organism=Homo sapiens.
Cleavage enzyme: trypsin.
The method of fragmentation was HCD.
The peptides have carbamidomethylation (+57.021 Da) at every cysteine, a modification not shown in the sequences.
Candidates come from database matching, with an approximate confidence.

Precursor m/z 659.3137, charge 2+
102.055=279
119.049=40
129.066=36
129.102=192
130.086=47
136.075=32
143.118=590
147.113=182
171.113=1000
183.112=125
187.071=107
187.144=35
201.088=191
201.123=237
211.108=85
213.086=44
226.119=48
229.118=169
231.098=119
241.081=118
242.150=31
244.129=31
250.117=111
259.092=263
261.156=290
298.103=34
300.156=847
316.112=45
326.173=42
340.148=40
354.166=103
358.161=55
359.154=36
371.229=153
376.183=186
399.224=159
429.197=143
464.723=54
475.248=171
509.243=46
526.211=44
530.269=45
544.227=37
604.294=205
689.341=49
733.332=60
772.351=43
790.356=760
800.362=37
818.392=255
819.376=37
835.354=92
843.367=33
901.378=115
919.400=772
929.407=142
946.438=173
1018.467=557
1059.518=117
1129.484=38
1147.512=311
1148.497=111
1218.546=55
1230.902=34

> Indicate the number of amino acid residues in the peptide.
12 amino acid residues.

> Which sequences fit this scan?
VAEVEGEQ(deam)VDNK
Estimated confidence: almost certain
Other contenders: none in contention

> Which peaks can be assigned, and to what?
102.06 is E immonium | 129.10 is y1-H2O | 130.09 is y1-NH3 | 143.12 is a2 | 147.11 is y1 | 171.11 is b2 | 187.07 is EG internal | 201.09 is AE internal | 201.12 is EV-CO internal | 211.11 is EV-H2O internal | 229.12 is EV internal | 231.10 is EQ(deam)-CO internal | 241.08 is EQ(deam)-H2O internal | 244.13 is y2-NH3 | 259.09 is EQ(deam) internal | 261.16 is y2 | 298.10 is EGE-H2O internal | 300.16 is b3 | 316.11 is EGE internal | 340.15 is EVE-H2O internal | 358.16 is EVE internal | 359.15 is y3-NH3 | 371.23 is a4 | 376.18 is y3 | 399.22 is b4 | 429.20 is AEVE internal | 475.25 is y4 | 604.29 is y5 | 733.33 is y6 | 772.35 is y7-H2O | 790.36 is y7 | 843.37 is b8 | 919.40 is y8 | 1018.47 is y9 | 1147.51 is y10 | 1218.55 is y11

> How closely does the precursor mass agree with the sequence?
Since the calculated m/z is 659.3121, the error works out to +2.5 ppm.